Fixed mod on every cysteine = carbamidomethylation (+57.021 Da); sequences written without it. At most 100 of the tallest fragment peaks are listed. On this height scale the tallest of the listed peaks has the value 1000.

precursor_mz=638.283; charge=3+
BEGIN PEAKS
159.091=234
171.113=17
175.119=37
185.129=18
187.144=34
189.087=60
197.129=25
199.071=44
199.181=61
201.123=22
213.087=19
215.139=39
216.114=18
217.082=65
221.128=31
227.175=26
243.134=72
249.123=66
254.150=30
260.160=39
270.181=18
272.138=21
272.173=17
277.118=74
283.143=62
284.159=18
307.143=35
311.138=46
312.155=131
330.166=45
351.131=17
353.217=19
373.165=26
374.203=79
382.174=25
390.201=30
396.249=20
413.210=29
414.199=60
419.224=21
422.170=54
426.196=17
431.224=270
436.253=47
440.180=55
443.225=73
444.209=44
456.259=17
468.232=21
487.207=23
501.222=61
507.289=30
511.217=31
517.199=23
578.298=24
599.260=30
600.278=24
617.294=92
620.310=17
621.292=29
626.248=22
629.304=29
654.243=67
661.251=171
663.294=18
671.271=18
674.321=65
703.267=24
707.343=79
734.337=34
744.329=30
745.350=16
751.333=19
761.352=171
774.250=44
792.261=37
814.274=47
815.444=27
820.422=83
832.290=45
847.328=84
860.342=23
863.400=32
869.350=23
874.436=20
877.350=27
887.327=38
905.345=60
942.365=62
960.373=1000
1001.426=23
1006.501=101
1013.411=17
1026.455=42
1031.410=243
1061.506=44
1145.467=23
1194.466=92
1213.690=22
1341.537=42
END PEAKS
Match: DTLIEFYAP(ox)WCGHCK, more likely than not; or DTLIEFYAPW(ox)CGHCK, less likely
Observed mass: 1911.827 Da
Fragment ions (top candidate): y2 (307.143), y3 (444.209), y4 (501.222), y5 (661.251), y6 (847.328), y7 (960.373), y8 (1031.410), y9 (1194.466), y10 (1341.537), y10++ (671.271), b2 (217.082), b3 (330.166), b2-H2O (199.071), b3-H2O (312.155), a2 (189.087), internal TL-CO (187.144), internal TL-H2O (197.129), internal LI-CO (199.181), internal TL (215.139), internal LI (227.175), internal IE (243.134), internal EF-CO (249.123), internal EF (277.118), internal FY-CO (283.143), internal FY (311.138), internal FYA (382.174), internal IEF (390.201), internal EFY-H2O (422.170), internal EFY (440.180), internal EFYA (511.217), internal P(ox)WCGH (654.243), internal P(ox)WCGHC (814.274), imm(W) (159.091)

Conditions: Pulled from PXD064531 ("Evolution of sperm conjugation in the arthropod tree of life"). Experimental condition: organism: Cuerna striata; material: spermatostyles (pooled from several males); extract: SDS-PAGE gel slice, in-gel tryptic digest; fraction: gel slice 3. Peptides were produced with trypsin as the protease. The instrument used was Orbitrap Fusion Lumos.